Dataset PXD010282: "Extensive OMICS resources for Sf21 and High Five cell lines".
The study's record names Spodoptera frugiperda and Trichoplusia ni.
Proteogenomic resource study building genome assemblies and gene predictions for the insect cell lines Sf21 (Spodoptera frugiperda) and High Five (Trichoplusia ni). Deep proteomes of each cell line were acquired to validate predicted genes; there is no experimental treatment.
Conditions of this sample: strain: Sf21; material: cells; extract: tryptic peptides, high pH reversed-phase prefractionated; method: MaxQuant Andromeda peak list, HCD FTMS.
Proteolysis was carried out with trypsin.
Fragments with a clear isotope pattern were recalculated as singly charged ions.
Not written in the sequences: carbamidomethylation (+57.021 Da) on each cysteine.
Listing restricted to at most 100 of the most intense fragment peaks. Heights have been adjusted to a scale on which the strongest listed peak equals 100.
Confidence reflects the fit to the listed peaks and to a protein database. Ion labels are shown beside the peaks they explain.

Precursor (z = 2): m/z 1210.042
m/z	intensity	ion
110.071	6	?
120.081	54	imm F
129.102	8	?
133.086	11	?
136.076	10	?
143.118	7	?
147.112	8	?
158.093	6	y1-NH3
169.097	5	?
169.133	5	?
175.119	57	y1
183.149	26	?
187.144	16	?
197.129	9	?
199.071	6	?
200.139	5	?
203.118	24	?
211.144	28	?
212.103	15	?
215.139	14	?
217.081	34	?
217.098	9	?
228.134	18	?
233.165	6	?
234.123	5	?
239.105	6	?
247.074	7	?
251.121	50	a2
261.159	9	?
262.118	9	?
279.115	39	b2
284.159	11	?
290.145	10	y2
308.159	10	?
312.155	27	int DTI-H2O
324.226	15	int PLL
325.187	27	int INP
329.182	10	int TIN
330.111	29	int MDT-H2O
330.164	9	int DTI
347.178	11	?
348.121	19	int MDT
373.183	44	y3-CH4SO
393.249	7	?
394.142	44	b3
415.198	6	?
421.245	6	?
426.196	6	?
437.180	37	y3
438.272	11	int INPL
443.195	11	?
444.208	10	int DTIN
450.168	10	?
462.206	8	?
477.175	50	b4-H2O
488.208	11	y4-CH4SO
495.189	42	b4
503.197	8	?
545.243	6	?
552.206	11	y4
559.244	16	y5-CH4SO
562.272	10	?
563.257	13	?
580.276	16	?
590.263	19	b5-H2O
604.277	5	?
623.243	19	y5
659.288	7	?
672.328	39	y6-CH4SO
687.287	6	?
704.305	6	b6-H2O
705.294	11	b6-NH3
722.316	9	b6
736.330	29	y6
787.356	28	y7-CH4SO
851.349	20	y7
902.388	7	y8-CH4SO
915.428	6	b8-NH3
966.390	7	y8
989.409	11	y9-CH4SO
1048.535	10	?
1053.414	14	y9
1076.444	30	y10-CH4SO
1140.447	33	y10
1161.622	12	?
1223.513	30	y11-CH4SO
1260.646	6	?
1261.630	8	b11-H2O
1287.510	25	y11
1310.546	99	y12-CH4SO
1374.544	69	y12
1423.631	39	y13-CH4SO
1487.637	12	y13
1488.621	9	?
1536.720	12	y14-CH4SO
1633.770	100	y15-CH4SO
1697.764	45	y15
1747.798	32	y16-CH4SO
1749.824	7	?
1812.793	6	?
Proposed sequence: FMDTINPLLSFSSDDIADM(ox)DR (confident)
Modifications: oxidation on M19
Elemental formula: C103H159N25O38S2
Monoisotopic mass: 2418.0719 Da
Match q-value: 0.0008
Measured neutral mass: 2418.069 Da
Residues whose order the peaks leave open: F1-M2, I5-N6, P7-L8